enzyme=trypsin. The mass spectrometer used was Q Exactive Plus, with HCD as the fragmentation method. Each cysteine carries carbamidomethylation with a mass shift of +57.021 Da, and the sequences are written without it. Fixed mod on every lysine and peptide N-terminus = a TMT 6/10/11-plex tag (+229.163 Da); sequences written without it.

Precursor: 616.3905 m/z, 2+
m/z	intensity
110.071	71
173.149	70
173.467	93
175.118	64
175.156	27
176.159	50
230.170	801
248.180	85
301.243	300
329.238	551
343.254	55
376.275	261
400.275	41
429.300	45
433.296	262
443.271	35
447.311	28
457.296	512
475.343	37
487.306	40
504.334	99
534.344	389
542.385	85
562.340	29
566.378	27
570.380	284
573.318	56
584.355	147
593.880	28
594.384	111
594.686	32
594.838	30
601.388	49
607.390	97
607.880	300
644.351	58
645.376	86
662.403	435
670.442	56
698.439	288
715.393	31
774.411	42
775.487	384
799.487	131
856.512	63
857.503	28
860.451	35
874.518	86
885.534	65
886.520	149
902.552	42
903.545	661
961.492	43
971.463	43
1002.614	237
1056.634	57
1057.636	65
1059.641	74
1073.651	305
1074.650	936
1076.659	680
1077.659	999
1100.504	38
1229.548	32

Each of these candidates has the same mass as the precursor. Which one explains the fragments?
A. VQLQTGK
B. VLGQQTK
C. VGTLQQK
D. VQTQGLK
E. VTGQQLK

A.

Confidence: 99%
Matched peaks:
230.17 → intact tag
301.24 → a1
329.24 → b1
376.28 → y1
429.30 → a2
433.30 → y2
443.27 → y6-H2O++
457.30 → b2
534.34 → y3
542.39 → a3
570.38 → b3
607.39 → prec-H2O++
607.88 → prec-NH3++
645.38 → y4-NH3
662.40 → y4
670.44 → a4
698.44 → b4
775.49 → y5
799.49 → b5
856.51 → b6
885.53 → y6-H2O
886.52 → y6-NH3
903.55 → y6